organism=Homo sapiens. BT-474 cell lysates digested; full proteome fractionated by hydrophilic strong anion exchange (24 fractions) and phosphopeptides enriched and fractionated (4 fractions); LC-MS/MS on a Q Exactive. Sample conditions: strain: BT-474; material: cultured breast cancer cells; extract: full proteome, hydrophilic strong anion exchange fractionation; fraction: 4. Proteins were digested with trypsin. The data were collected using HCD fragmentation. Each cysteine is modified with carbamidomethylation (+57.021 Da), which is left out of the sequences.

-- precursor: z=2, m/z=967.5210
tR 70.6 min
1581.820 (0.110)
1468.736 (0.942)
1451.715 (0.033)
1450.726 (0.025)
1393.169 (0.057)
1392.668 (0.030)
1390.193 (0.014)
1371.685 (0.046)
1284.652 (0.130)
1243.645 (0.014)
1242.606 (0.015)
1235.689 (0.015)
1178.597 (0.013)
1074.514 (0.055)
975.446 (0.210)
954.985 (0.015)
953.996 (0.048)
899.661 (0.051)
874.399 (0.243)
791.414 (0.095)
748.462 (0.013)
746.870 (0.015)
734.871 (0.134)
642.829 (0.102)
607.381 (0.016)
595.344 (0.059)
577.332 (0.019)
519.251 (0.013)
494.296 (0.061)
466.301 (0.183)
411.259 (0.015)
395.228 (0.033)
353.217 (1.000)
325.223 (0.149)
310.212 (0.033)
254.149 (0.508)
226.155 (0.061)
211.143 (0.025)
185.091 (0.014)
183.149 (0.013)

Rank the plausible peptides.
[Carbamyl]-PLVLPSPLVTPGSNSQER
Confidence: near certain

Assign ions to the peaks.
183.149,internal-LP-28
185.091,internal-PS
211.143,internal-LP
226.155,a2
254.149,b2
310.212,internal-VLP
325.223,a3
353.217,b3
395.228,internal-LPSP
411.259,internal-PLVT
466.301,b4
494.296,internal-PSPLV
519.251,y4
595.344,internal-PSPLVT
642.829,y12^2
734.871,y14^2
791.414,y15^2
874.399,y8
975.446,y9
1074.514,y10
1284.652,y12
1371.685,y13
1450.726,y14-18
1451.715,y14-17
1468.736,y14
1581.820,y15